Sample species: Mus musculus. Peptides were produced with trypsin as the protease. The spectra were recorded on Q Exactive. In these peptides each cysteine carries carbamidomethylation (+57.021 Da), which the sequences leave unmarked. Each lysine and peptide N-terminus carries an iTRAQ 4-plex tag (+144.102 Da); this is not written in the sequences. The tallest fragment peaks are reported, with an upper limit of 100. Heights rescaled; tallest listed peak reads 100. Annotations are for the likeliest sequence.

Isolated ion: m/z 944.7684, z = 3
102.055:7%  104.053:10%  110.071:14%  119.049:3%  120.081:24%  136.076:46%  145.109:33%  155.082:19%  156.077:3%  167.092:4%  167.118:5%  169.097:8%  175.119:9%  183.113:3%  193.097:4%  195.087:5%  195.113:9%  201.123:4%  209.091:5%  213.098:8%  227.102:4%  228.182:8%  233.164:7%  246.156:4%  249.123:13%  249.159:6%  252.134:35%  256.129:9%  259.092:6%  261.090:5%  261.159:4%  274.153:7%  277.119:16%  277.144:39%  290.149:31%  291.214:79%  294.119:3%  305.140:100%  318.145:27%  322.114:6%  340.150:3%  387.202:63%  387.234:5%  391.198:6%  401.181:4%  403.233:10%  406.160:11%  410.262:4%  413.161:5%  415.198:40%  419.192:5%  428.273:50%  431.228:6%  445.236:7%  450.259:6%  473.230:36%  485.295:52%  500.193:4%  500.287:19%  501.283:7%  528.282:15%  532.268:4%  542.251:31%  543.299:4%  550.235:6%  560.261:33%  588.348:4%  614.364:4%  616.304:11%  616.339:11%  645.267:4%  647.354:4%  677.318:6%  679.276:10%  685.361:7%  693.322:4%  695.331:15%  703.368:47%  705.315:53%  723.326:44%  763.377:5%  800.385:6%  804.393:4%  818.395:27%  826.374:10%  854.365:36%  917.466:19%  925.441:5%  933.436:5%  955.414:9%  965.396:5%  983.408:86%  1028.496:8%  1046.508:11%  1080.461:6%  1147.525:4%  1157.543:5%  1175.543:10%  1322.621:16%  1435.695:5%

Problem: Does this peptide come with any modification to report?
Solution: The answer is no.

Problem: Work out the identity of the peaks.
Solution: Imm-E at 102.055 | Imm-M at 104.053 | Imm-H at 110.071 | Imm-F at 120.081 | Imm-Y at 136.076 | whole tag at 145.109 | int(PG) at 155.082 | int(GH-CO) at 167.092 | int(PP-CO) at 167.118 | int(PA) at 169.097 | int(GH) at 195.087 | int(PP) at 195.113 | int(EP-H2O) at 209.091 | int(EP) at 227.102 | int(IF-CO) at 233.164 | int(FE-CO) at 249.123 | int(PPG) at 252.134 | int(PAS) at 256.129 | int(EE) at 259.092 | int(ME) at 261.090 | int(IF) at 261.159 | int(FE) at 277.119 | a1 at 277.144 | y1 at 291.214 | b1 at 305.140 | int(PGY) at 318.145 | int(FEE) at 406.160 | y2-H2O at 410.262 | int(SMGH) at 413.161 | int(PPGY) at 415.198 | int(PASY) at 419.192 | y2 at 428.273 | int(PGYI) at 431.228 | a3 at 445.236 | b3 at 473.230 | y3 at 485.295 | int(PPGYI) at 528.282 | a4 at 532.268 | b4-H2O at 542.251 | int(PASYM) at 550.235 | b4 at 560.261 | y4 at 616.339 | int(PASYME) at 679.276 | y5-H2O at 685.361 | a5 at 695.331 | y5 at 703.368 | b5-H2O at 705.315 | b5 at 723.326 | y6-H2O at 800.385 | y6 at 818.395 | a6 at 826.374 | b6 at 854.365 | y7 at 917.466 | y15(2+) at 925.441 | a7 at 955.414 | b7-H2O at 965.396 | b7 at 983.408 | y8-H2O at 1028.496 | y8 at 1046.508 | b8 at 1080.461 | y9-H2O at 1157.543 | y9 at 1175.543 | y10 at 1322.621 | y11 at 1435.695

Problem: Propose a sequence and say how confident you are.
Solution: CPASYMEPPGYIFEEVDSMGHK - 99%

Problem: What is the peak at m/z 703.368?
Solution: The peak at m/z 703.368 is assigned to y5, which represents the last 5 residues (SMGHK), charge 1+.

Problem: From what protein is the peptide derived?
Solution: Stabilizer of axonemal microtubules 1 (Saxo1, B1AXP3), residues 422 to 443.